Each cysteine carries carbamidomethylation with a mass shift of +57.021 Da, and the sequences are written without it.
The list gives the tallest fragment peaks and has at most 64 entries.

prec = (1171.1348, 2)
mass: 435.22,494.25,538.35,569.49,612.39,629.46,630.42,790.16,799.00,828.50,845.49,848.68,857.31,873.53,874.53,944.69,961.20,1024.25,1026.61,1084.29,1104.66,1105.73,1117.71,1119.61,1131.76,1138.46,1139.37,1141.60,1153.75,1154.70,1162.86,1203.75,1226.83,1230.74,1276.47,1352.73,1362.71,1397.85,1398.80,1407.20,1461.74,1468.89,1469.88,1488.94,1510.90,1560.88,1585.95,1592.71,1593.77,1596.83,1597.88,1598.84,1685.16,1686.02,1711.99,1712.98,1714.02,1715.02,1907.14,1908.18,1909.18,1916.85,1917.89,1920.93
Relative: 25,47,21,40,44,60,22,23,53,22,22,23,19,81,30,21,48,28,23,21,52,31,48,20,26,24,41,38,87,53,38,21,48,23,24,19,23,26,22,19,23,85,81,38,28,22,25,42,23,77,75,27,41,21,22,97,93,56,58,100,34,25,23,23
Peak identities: b3 or y3 at 435.22, y5-NH3 at 612.39, y5 at 629.46, y5 M+1 at 630.42, y7 at 828.50, a7 at 845.49, b15++ at 857.31, b7 at 873.53, b7 M+1 at 874.53, b8 at 944.69, b19++ at 1084.29, y9 at 1104.66, y9 M+1 at 1105.73, y10 at 1203.75, y12 at 1397.85, y12 M+1 at 1398.80, y13 at 1468.89, y13 M+1 at 1469.88, y14 at 1597.88, y14 M+1 at 1598.84, b15 at 1712.98, b15 M+1 at 1714.02, y17 at 1907.14
Likeliest peptide: FMRPVIEAGHVYLAQPPLFR
P(correct): 99%
Formula: C111H169N29O25S; Monoisotopic mass: 2340.2565 Da; Precursor error: -0.6 ppm; From protein: DNA gyrase subunit B (gyrB, A0A9X5R029); Order not fixed by the main ion series: F1-R3, P4-I6, G9-H10, Y12-L13, A14-Q15, P16-F19

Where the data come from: The sample material stems from Cutibacterium granulosum DSM 20700. Enzyme used for proteolysis: trypsin. Tandem mass spectra were obtained on Orbitrap Fusion Lumos by means of CID fragmentation. Fragment masses are of low resolution, good to about 0.5 m/z.